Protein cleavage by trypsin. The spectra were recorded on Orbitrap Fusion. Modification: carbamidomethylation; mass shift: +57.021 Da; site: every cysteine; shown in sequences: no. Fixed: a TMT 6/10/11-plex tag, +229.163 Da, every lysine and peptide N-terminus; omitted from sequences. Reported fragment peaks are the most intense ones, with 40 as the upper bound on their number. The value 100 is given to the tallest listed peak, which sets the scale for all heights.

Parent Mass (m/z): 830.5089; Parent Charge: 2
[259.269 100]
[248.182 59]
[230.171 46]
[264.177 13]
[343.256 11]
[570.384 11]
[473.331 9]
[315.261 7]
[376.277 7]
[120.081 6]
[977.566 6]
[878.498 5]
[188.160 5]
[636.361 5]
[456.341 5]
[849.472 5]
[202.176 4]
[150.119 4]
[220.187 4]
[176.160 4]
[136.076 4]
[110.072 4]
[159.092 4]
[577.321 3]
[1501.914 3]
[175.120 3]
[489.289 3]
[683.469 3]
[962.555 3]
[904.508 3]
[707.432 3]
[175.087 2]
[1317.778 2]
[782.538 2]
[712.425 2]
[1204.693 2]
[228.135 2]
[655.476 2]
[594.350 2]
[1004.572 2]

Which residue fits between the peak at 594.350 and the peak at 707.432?
A difference of 113.082 is observed; it matches leucine or isoleucine (L/I), residue mass 113.084.

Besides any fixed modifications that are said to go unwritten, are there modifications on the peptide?
Yes. Modification(s): dioxidation on W9.

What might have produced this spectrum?
IINIVGNLW[Dioxidation]K
ID confidence: 90%
Alternatives: none

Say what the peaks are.
230.17 [whole tag]; 343.26 [b1]; 570.38 [b3]; 315.26 [a1]; 376.28 [y1]; 977.57 [y6]; 878.50 [y5]; 456.34 [b2]; 159.09 [W immonium]; 577.32 [y2-NH3]; 489.29 [y6++]; 683.47 [b4]; 707.43 [y3]; 1317.78 [y9]; 782.54 [b5]; 1204.69 [y8]; 655.48 [a4]; 594.35 [y2]

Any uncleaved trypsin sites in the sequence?
No missed sites.

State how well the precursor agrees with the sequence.
Calc. m/z 830.5135, error -5.6 ppm.

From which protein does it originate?
NADPH-dependent reductase BacG (bacG, P39644), residues 136 to 145.

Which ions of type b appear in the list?
b1, b2, b3, b4 and b5.